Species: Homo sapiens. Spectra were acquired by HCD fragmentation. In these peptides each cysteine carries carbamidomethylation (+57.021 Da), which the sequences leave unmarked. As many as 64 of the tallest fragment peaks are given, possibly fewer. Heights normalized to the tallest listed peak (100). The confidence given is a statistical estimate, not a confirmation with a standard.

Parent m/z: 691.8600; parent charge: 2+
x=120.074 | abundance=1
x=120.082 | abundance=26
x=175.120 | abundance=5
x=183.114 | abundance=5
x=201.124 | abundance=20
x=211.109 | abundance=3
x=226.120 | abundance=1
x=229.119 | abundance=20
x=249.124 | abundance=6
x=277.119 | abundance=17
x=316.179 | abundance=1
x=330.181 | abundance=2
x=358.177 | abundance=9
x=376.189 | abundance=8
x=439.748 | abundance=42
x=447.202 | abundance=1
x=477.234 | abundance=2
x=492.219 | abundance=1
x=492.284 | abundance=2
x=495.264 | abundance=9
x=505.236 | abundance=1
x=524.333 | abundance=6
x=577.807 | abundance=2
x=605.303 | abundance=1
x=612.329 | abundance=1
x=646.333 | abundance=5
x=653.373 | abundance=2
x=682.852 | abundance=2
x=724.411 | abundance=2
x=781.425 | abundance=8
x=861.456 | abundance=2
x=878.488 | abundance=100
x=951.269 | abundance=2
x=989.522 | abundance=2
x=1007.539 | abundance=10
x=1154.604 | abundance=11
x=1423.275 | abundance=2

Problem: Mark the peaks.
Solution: 878.488: y8+, 439.748: y8++, 120.082: immonium F, 201.124: a2+, 229.119: b2+, 277.119: internal FE, 1154.604: y10+, 1007.539: y9+, 495.264: y9-H2O++, 358.177: b3-H2O+, 376.189: b3+, 781.425: y7+, 249.124: internal FE-CO, 524.333: y4+, 175.120: y1+, 211.109: b2-H2O+, 682.852: prec-H2O++, 653.373: y5+, 724.411: y6+, 861.456: y8-NH3+, 989.522: y9-H2O+, 477.234: a4+, 577.807: y10++, 605.303: internal PGAEHI, 226.120: internal PGA, 505.236: b4+, 492.219: internal PGAEH

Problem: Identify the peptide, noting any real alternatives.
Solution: EVFEPGAEHIVR (0.99)